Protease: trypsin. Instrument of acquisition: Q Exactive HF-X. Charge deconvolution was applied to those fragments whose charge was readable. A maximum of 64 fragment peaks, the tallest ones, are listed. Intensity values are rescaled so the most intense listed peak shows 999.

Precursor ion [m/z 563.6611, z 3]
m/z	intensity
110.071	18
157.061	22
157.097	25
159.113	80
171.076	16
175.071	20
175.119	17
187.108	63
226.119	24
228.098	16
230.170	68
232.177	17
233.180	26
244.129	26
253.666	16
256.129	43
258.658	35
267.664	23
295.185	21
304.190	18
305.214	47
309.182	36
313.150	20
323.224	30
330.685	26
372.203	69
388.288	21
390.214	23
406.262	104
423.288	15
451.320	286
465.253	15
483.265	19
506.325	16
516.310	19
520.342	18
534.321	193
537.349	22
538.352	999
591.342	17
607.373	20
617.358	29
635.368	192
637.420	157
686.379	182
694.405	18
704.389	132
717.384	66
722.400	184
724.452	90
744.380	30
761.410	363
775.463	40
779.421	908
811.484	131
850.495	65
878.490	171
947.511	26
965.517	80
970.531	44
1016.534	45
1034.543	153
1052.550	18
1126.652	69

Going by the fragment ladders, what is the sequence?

The neutral mass calculated from the precursor m/z 563.6611 and charge 3+ is 1687.961 Da.

y series from the C-terminal end, starting value H2O + H+ (19.018):
y1 451.320: +432.302 = K(+304.21)
y2 538.352: +87.032 = S
y3 637.420: +99.068 = V
y4 724.452: +87.032 = S
y5 811.484: +87.032 = S
Delta mass, final y ion to intact peptide (MH+): 877.48 = a gap of unknown composition

Starting from a proton (1.007), the b series reads from the N-terminus:
b1 406.262: +405.255 = T with the terminal +304.21
b2 534.321: +128.059 = Q
b3 635.368: +101.047 = T
b4 722.400: +87.032 = S
b5 779.421: +57.021 = G
b6 878.490: +99.069 = V
b7 965.517: +87.027 = S
b8 1052.550: +87.033 = S
Whole peptide (MH+, less water) minus the last b ion: 618.41 = a gap of unknown composition

Peptide matched to the spectrum: (+304.21)-TQTSGVSSVSK(+304.21), computed mass 1687.960 Da.

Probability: 0.99
Fragment annotation: {"y2": 538.35, "b5": 779.42, "b5-H2O": 761.41, "y1": 451.32, "b2": 534.32, "b3": 635.37, "b4": 722.40, "b6": 878.49, "y3": 637.42, "b8-H2O": 1034.54, "b4-H2O": 704.39, "y5": 811.48, "b1": 406.26, "y4": 724.45, "b7": 965.52, "int. VS-CO": 159.11, "a6": 850.50, "int. VS": 187.11, "whole tag": 305.21, "b3-H2O": 617.36, "int. SGV": 244.13, "b7-H2O": 947.51, "int. GV": 157.10, "int. SGV-H2O": 226.12, "int. SS-H2O": 157.06, "a3": 607.37, "int. SS": 175.07, "b2-H2O": 516.31, "b8": 1052.55, "a4": 694.41, "y2-H2O": 520.34, "a2": 506.33}